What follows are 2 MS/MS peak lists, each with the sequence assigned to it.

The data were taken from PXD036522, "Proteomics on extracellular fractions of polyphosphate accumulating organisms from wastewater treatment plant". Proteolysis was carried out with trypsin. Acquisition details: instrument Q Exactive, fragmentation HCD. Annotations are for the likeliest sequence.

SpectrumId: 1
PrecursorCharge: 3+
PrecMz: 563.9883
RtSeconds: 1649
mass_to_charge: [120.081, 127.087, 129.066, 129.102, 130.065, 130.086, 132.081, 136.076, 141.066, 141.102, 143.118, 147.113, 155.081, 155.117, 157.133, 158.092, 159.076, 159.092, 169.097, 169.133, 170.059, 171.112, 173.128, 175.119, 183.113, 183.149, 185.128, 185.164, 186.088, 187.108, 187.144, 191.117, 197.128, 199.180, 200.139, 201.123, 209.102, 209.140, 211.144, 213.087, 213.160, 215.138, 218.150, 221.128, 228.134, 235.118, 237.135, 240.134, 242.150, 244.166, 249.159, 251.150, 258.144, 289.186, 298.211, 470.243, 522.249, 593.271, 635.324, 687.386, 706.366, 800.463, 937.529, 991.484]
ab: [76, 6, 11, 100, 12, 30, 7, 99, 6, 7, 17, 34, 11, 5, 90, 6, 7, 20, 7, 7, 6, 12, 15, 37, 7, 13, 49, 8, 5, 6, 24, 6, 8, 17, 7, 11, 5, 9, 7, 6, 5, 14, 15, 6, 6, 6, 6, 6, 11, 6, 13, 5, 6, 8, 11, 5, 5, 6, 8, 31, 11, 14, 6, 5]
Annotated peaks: [(147.113, "y1 +K"), (218.150, "y2 +A"), (289.186, "y3 +A"), (687.386, "y7"), (800.463, "y8 +L"), (937.529, "y9 +H"), (185.128, "b2 +AI"), (298.211, "b3 +I"), (129.102, "y1-H2O"), (130.086, "y1-NH3"), (200.139, "y2-H2O"), (201.123, "y2-NH3"), (157.133, "a2"), (186.088, "GAG internal"), (242.150, "IAG internal"), (470.243, "PGMLA internal")]
Leading candidate: AIIAGAGGAAHLPGMLAAK, probability 90%
Mods: none; Monoisotopic mass: 1688.9396 Da; Measured neutral mass: 1688.943 Da

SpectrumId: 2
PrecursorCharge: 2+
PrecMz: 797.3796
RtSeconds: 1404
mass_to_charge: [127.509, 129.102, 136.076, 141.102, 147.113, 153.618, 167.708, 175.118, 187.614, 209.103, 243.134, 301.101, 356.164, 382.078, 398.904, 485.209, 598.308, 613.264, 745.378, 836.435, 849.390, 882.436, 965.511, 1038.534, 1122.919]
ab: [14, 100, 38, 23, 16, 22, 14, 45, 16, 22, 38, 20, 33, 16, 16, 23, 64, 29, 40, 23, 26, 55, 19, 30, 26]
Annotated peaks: [(175.118, "y1 +R"), (598.308, "y5"), (745.378, "y6 +F"), (882.436, "y7 +H"), (1038.534, "y9 +GV"), (356.164, "b3 +(pyro)-QML"), (485.209, "b4 +E"), (613.264, "b6 +AG"), (849.390, "b8 +VH"), (243.134, "LE internal")]
Leading candidate: (pyro)-QMLEAGVHFGHQTR, probability 99%
Mods: cyclisation to pyroglutamate on the N-terminus; Monoisotopic mass: 1592.7518 Da; Measured neutral mass: 1592.745 Da